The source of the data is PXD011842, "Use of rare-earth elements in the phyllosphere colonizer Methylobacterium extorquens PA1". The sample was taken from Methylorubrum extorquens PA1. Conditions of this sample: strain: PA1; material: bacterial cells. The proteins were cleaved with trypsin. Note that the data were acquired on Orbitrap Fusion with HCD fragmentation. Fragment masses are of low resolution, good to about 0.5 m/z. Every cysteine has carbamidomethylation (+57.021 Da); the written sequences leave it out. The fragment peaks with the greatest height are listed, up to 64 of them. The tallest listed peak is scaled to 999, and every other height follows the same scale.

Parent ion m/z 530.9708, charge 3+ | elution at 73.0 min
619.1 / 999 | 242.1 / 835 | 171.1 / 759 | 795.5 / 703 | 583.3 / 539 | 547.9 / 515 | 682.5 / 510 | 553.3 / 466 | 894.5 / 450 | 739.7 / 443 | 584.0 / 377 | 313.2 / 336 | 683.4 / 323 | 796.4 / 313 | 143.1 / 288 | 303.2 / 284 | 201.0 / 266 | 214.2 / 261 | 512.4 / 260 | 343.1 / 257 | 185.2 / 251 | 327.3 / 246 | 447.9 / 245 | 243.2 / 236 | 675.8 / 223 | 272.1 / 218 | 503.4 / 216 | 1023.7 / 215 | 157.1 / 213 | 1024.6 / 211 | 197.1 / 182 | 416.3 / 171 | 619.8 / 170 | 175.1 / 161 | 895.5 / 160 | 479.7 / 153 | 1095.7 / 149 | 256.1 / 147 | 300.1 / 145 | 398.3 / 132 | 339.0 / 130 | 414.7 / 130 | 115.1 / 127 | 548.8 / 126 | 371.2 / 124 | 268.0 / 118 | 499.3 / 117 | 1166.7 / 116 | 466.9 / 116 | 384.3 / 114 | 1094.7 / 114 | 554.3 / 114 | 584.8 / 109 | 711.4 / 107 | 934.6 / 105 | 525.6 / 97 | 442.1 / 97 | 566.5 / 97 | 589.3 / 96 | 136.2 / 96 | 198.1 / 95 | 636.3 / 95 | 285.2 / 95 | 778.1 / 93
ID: LGALAAAEVIEHIGAR (99%)
Theoretical neutral mass: 1589.8889 Da | Precursor error: +1.0 ppm | Matched intensity: 59% | Bonds covered: 14 of 15 | Protein match: Adenosine kinase (BK022_13395, A0A1S1P509) | Position in protein: 307-322 | Protein's organism: Methylorubrum extorquens | Residues the ladder does not order: G14-A15
Peak labels:
- 175.1: y1
- 303.2: y3
- 416.3: y4
- 553.3: y5
- 682.5: y6
- 795.5: y7
- 894.5: y8
- 447.9: y8++
- 1023.7: y9
- 512.4: y9++
- 1094.7: y10
- 547.9: y10++
- 583.3: y11++
- 619.1: y12++
- 711.4: y14++
- 739.7: y15++
- 171.1: b2
- 242.1: b3
- 157.1: y1-H2O
- 285.2: y3-H2O
- 143.1: a2
- 327.3: a4
- 554.3: y5 isotope
- 796.4: y7 isotope
- 895.5: y8 isotope